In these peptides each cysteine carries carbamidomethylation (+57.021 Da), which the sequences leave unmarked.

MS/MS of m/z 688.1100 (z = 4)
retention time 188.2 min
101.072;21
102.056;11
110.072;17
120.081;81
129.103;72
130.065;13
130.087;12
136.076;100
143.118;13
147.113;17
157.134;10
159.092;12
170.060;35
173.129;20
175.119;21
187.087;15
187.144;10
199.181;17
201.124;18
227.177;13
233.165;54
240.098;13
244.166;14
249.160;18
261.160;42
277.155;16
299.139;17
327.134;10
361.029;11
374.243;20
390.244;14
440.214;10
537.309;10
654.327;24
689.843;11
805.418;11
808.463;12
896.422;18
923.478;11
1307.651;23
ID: LFLIYYISTQQAPSEADLEQYKK at M+1
Reliability: highly likely
Mods: none; Formula: C128H194N28O39; Cleavages seen: 7 of 22; Species: Homo sapiens; Precursor neutral mass: 2748.411 Da (M+1 peak)
Identified fragments:
101.072 immonium Q
102.056 immonium E
120.081 immonium F
129.103 y1-18
130.087 y1-17
136.076 immonium Y
147.113 y1
173.129 internal IS-28
199.181 internal LI-28
201.124 internal IS
227.177 internal LI
233.165 a2
249.160 internal IY-28
261.160 b2
277.155 internal IY
299.139 internal YY-28
327.134 internal YY
374.243 b3
440.214 internal IYY
537.309 internal FLIY
654.327 y11^2+
689.843 y12^2+
808.463 y6
923.478 y7
1307.651 y11

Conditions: Sample organism: Homo sapiens. Sample conditions: material: peripheral blood mononuclear cells; treatment: inflammatory stimulation plus dexamethasone; extract: nuclear proteins; method: Q Exactive LC-MS/MS. Peptides were produced with trypsin as the protease. MS/MS fragmentation: HCD.